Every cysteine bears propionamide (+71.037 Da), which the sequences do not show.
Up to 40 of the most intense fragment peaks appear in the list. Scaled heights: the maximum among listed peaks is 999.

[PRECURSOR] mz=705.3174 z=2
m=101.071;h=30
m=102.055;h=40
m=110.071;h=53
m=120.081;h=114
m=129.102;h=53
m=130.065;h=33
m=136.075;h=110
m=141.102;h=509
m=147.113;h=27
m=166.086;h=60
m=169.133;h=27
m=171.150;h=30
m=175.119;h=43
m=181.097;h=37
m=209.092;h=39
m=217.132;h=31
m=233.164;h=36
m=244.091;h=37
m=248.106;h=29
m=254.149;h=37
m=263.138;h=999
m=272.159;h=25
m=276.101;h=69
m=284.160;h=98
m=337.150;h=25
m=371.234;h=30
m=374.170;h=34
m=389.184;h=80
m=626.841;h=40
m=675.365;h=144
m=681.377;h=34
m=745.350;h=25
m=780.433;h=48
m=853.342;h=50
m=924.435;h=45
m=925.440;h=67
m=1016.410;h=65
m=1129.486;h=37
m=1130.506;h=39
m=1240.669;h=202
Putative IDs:
1) TCLLNETGDEPF	0.85
PTMs: only the fixed ones
Calculated monoisotopic mass: 1408.6180 Da
Error: +1.6 ppm
Intensity explained: 43%
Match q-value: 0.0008
Neutral mass: 1408.620 Da
Annotated peaks:
m=101.071;h=30 = unassigned
m=102.055;h=40 = Imm-E
m=110.071;h=53 = unassigned
m=120.081;h=114 = Imm-F
m=129.102;h=53 = unassigned
m=130.065;h=33 = unassigned
m=136.075;h=110 = unassigned
m=141.102;h=509 = unassigned
m=147.113;h=27 = unassigned
m=166.086;h=60 = y1
m=169.133;h=27 = unassigned
m=171.150;h=30 = unassigned
m=175.119;h=43 = unassigned
m=181.097;h=37 = unassigned
m=209.092;h=39 = unassigned
m=217.132;h=31 = unassigned
m=233.164;h=36 = unassigned
m=244.091;h=37 = internal NE
m=248.106;h=29 = a2
m=254.149;h=37 = unassigned
m=263.138;h=999 = y2
m=272.159;h=25 = unassigned
m=276.101;h=69 = b2
m=284.160;h=98 = unassigned
m=337.150;h=25 = unassigned
m=371.234;h=30 = unassigned
m=374.170;h=34 = y3-H2O
m=389.184;h=80 = b3
m=626.841;h=40 = unassigned
m=675.365;h=144 = unassigned
m=681.377;h=34 = unassigned
m=745.350;h=25 = b6
m=780.433;h=48 = unassigned
m=853.342;h=50 = unassigned
m=924.435;h=45 = unassigned
m=925.440;h=67 = unassigned
m=1016.410;h=65 = unassigned
m=1129.486;h=37 = b10-H2O
m=1130.506;h=39 = unassigned
m=1240.669;h=202 = unassigned

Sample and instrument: Biological source: Homo sapiens. Conditions of this sample: material: brain tissue, Brodmann area 39; extract: sarkosyl-insoluble fraction; clinical group: Pick's disease. The digestion used trypsin. The instrument was Q Exactive HF, and the fragmentation method was HCD.